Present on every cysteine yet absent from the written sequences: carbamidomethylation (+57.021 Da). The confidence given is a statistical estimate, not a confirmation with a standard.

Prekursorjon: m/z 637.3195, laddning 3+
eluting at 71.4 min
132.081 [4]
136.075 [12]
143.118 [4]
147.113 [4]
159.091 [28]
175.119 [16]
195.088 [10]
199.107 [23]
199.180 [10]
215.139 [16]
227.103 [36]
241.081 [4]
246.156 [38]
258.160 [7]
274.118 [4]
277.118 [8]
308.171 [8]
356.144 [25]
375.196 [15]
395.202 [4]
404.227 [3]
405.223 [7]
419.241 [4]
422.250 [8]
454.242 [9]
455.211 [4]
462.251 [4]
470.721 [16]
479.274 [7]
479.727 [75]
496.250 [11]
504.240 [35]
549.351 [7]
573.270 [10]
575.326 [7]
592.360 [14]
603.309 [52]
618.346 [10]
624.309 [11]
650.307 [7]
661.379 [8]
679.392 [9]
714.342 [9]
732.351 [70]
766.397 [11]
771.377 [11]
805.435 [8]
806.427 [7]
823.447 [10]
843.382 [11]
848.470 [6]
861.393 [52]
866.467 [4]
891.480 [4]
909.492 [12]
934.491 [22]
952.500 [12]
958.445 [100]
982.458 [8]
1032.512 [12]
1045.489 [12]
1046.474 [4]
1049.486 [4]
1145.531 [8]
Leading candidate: [+43.0058]-LKHGISWSPEEVEEAR
Confidence: near certain, 99%
Modifications: carbamylation on the N-terminus; Calculated monoisotopic mass: 1908.9330 Da; Intensity explained: 75%; Cleavages seen: 13 of 15; Source protein: Zinc fingers and homeoboxes protein 2 (ZHX2, Q9Y6X8); Organism: Homo sapiens; Order not fixed by the main ion series: L1-H3
Peak labels:
159.091  immonium W
175.119  y1
195.088  int. HG
199.107  int. PE-CO
227.103  int. PE
246.156  y2
274.118  int. SW
308.171  int. HGI
356.144  int. PEE
375.196  y3
395.202  int. HGIS
405.223  b3-NH3
422.250  b3
455.211  int. PEEV
462.251  b4-NH3
470.721  y8-H2O++
479.274  b4
479.727  y8++
504.240  y4
575.326  b5-NH3
592.360  b5
603.309  y5
661.379  b6-H2O
679.392  b6
714.342  y6-H2O
732.351  y6
843.382  y7-H2O
861.393  y7
934.491  b8-H2O
952.500  b8
958.445  y8
1045.489  y9

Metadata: Sample organism: Homo sapiens. Sample conditions: strain: LoVo. Proteins were subjected to digestion with trypsin. Note that fragmentation was by HCD.